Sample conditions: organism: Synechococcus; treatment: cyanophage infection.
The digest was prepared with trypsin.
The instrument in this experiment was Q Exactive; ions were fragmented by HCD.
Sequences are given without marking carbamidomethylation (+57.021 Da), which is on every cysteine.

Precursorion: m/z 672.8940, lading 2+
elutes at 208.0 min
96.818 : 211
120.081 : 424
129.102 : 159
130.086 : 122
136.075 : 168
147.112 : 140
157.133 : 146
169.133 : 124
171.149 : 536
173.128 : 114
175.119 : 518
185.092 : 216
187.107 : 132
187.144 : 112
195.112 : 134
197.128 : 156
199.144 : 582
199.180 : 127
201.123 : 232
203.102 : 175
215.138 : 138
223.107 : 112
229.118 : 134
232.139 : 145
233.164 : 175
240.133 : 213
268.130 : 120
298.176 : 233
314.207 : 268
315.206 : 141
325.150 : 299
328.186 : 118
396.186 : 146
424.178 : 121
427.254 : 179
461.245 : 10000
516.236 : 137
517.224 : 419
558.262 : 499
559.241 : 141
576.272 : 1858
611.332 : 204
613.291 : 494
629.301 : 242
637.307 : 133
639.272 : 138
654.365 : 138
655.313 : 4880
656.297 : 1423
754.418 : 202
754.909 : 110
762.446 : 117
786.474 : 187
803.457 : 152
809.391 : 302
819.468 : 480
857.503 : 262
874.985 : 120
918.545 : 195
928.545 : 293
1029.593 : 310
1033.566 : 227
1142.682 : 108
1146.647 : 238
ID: TTLTAAIT[Formyl]NVLAK [35%]
Peak annotations:
y1-18	129.102
y1-17	130.086
y1	147.112
b2-18	185.092
y2-17	201.123
b2	203.102
b3-18	298.176
y3-17	314.207
y7	786.474
y8	857.503
y9	928.545
y10	1029.593
y11	1142.682